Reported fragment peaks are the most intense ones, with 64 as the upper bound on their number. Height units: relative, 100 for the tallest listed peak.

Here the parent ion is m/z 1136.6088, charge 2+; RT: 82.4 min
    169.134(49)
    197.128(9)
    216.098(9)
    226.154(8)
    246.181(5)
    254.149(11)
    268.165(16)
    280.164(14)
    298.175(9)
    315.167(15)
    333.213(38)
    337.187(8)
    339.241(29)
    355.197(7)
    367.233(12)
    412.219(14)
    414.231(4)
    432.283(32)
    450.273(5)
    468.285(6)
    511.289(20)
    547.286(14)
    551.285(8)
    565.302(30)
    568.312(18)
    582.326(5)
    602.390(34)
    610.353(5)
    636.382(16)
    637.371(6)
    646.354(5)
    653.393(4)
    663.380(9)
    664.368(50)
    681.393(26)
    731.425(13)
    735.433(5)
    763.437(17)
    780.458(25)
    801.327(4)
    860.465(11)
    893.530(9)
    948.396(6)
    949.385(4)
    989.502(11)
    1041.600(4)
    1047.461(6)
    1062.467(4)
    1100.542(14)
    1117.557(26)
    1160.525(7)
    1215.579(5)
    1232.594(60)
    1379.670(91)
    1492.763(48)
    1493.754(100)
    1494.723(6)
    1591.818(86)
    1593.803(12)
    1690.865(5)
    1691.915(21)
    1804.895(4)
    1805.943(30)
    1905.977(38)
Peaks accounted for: 246.181 y2, 333.213 y3, 432.283 y4, 602.390 y6, 731.425 y7, 860.465 y8, 989.502 y9, 1117.557 y10, 1232.594 y11, 1379.670 y12, 1492.763 y13, 1591.818 y14, 1690.865 y15, 1905.977 y17, 268.165 b3, 367.233 b4, 468.285 b5, 582.326 b6, 681.393 b7, 780.458 b8, 893.530 b9, 1100.542 y10-NH3, 1215.579 y11-NH3, 450.273 b5-H2O, 565.302 b6-NH3, 663.380 b7-H2O, 664.368 b7-NH3, 763.437 b8-NH3, 339.241 a4, 653.393 a7, 169.134 int PV-CO, 197.128 int PV, 216.098 int TN, 254.149 int GPV, 280.164 int PVT-H2O, 298.175 int PVT, 315.167 int VTN, 355.197 int GPVT, 412.219 int PVTN, 414.231 int VTNV, 511.289 int PVTNV, 610.353 int PVTNVV
Putative peptide: LGPVTNVVLFDQEEEGIVSVK
Estimated confidence: high
Mods: none; Elemental formula: C102H166N24O34; Theoretical neutral mass: 2271.1998 Da; Intensity explained: 76%; Cleavages seen: 16 of 20; Neutral mass: 2271.203 Da; Residues whose order the peaks leave open: L1-P3, G16-I17, V20-K21

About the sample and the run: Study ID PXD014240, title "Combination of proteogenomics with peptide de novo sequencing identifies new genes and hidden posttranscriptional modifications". Organism of origin: Sordaria macrospora. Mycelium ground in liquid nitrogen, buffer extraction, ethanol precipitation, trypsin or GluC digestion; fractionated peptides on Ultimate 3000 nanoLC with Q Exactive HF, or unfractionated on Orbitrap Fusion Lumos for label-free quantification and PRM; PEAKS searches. Conditions of this sample: strain: R19027 (wild type); genotype: wild type; genome: PRJNA391581; material: mycelium; time: 7 days; medium: BMM liquid medium; method: trypsin digestion, pH 8. The protease here was trypsin.